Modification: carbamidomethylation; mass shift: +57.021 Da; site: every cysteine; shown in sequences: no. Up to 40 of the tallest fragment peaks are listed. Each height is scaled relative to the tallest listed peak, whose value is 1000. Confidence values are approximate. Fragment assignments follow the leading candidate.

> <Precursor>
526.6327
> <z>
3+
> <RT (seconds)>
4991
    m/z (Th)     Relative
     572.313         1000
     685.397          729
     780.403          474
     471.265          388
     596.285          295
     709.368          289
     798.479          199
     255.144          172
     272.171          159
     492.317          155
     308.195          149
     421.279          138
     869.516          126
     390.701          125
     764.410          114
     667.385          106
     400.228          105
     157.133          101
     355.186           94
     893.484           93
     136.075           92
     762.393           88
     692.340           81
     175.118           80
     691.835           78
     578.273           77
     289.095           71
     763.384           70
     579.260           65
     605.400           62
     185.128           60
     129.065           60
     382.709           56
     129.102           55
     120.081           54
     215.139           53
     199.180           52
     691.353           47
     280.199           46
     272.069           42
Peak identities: internal IA-CO at 157.133 | y1 at 175.118 | internal IA at 185.128 | internal LT at 215.139 | y2-NH3 at 255.144 | b2-NH3 at 272.069 | y2 at 272.171 | b2 at 289.095 | internal PPL at 308.195 | y3 at 400.228 | internal PPLI at 421.279 | y4 at 471.265 | internal PPLIA at 492.317 | y5 at 572.313 | b5-H2O at 578.273 | b5-NH3 at 579.260 | b5 at 596.285 | internal PPLIAI at 605.400 | y6-H2O at 667.385 | y6 at 685.397 | b6-H2O at 691.353 | b6-NH3 at 692.340 | b6 at 709.368 | b7-H2O at 762.393 | b7-NH3 at 763.384 | b7 at 780.403 | y7 at 798.479 | y8 at 869.516 | b8 at 893.484
Candidates:
- QCPPLIAILTAQPR | confident
Monoisotopic mass: 1576.8759 Da
Precursor mass error: +0.2 ppm
Explained intensity: 87%
Taxon: Nasonia vitripennis
Observed mass: 1576.876 Da
Order not fixed by the main ion series: Q1-C2, P3-L5

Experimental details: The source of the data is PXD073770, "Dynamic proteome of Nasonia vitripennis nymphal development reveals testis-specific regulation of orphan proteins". Sample origin: Nasonia vitripennis. Proteins were cut into peptides with trypsin. Instrument of acquisition: Q Exactive HF.